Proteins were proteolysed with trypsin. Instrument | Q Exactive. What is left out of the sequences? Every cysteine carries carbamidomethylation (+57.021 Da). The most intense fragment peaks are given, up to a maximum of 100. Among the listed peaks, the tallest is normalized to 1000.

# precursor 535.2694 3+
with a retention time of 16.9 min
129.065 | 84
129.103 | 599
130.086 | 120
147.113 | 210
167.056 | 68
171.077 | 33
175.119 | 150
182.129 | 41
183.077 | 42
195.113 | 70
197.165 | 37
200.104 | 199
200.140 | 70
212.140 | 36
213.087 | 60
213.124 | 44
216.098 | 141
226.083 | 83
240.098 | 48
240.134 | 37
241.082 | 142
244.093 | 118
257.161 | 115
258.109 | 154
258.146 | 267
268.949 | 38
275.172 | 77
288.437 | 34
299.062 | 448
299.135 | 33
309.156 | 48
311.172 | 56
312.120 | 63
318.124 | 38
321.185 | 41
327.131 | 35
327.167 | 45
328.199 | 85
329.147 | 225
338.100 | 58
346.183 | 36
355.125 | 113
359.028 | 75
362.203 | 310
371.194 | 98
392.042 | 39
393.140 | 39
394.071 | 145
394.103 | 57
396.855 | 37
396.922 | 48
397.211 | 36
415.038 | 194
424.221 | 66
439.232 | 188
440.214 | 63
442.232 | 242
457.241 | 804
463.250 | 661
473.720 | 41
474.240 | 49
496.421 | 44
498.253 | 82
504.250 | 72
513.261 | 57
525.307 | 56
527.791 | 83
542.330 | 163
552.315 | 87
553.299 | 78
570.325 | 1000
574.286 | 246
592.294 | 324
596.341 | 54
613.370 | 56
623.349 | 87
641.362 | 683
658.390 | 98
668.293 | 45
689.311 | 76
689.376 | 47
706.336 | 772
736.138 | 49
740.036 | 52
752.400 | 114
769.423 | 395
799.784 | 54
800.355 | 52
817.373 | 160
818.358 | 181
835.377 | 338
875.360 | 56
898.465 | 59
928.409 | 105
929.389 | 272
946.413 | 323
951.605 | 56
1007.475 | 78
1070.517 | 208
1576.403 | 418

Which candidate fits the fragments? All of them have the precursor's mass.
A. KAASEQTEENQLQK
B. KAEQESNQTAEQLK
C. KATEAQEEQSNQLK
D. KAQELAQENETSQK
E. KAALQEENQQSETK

Candidate D. Matched b and y ions by option: 3 for A, 5 for B, 2 for C, 16 for D and 5 for E.

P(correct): 0.99
Peak labels: 147.113: y(1); 275.172: y(2); 362.203: y(3); 463.250: y(4); 592.294: y(5); 706.336: y(6); 835.377: y(7); 574.286: y(10)^2; 200.140: b(2); 328.199: b(3); 457.241: b(4); 570.325: b(5); 641.362: b(6); 321.185: b(6)^2; 769.423: b(7); 898.465: b(8); 129.103: y(1)-H2O; 130.086: y(1)-NH3; 257.161: y(2)-H2O; 258.146: y(2)-NH3; 689.311: y(6)-NH3; 817.373: y(7)-H2O; 818.358: y(7)-NH3; 946.413: y(8)-NH3; 182.129: b(2)-H2O; 311.172: b(3)-NH3; 439.232: b(4)-H2O; 440.214: b(4)-NH3; 552.315: b(5)-H2O; 553.299: b(5)-NH3; 623.349: b(6)-H2O; 752.400: b(7)-NH3; 542.330: a(5); 613.370: a(6); 200.104: internal AQ; 216.098: internal SQ; 226.083: internal EN-H2O; 240.098: internal QE-H2O; 244.093: internal EN; 258.109: internal QE; 329.147: internal AQE; 371.194: internal QEL; 442.232: internal AQEL